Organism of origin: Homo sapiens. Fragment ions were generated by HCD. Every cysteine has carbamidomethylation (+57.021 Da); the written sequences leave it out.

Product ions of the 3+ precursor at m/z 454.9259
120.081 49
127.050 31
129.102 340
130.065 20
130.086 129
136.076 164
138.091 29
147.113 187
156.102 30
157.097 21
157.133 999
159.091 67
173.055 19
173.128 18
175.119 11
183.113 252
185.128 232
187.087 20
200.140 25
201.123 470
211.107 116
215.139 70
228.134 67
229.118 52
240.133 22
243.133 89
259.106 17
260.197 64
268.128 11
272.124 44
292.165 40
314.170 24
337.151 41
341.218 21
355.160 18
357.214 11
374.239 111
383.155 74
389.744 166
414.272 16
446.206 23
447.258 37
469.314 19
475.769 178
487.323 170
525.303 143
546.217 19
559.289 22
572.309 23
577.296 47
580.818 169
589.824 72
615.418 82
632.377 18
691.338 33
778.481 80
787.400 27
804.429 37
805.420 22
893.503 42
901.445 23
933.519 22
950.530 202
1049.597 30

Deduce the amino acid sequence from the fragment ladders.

Since the precursor at m/z 454.9259 has charge 3+, its neutral mass is 1361.756 Da.

Reading the y ions from the C-terminus, with water plus a proton (19.018) as the start:
y1 147.113: +128.095 = K
y2 260.197: +113.084 = L/I
y3 374.239: +114.042 = N
y4 487.323: +113.084 = L/I
y5 615.418: +128.095 = K
y6 778.481: +163.063 = Y
y7 893.503: +115.022 = D
y8 950.530: +57.027 = G
y9 1049.597: +99.067 = V
Difference between MH+ and the last y ion: 313.17 = a gap, left open

b ions: N-terminus first, starting mass one proton (1.007):
b2 185.128: +184.121 = a gap, perhaps A + L/I
b3 314.170: +129.042 = E

That gives <gap 184.121>EVGDYKLNLK; these steps do not settle the rest. L is written for L/I.

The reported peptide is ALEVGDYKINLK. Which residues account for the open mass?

AL accounts for the 184.121 gap (calc. 184.121).
Its calculated mass is 1361.755 Da, and the precursor gives 1361.756.

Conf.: very strong, 99%
Fragment assignments:
- 147.113: y1+
- 260.197: y2+
- 374.239: y3+
- 487.323: y4+
- 615.418: y5+
- 778.481: y6+
- 389.744: y6++
- 893.503: y7+
- 447.258: y7++
- 950.530: y8+
- 475.769: y8++
- 1049.597: y9+
- 525.303: y9++
- 589.824: y10++
- 185.128: b2+
- 314.170: b3+
- 129.102: y1-H2O+
- 130.086: y1-NH3+
- 357.214: y3-NH3+
- 469.314: y4-H2O+
- 580.818: y10-H2O++
- 157.133: a2+
- 157.097: internal VG
- 173.055: internal GD
- 200.140: internal IN-CO
- 201.123: internal EV-CO
- 211.107: internal EV-H2O
- 215.139: internal LE-CO
- 228.134: internal IN
- 229.118: internal EV
- 243.133: internal LE
- 272.124: internal VGD
- 292.165: internal YK
- 341.218: internal INL
- 136.076: imm Y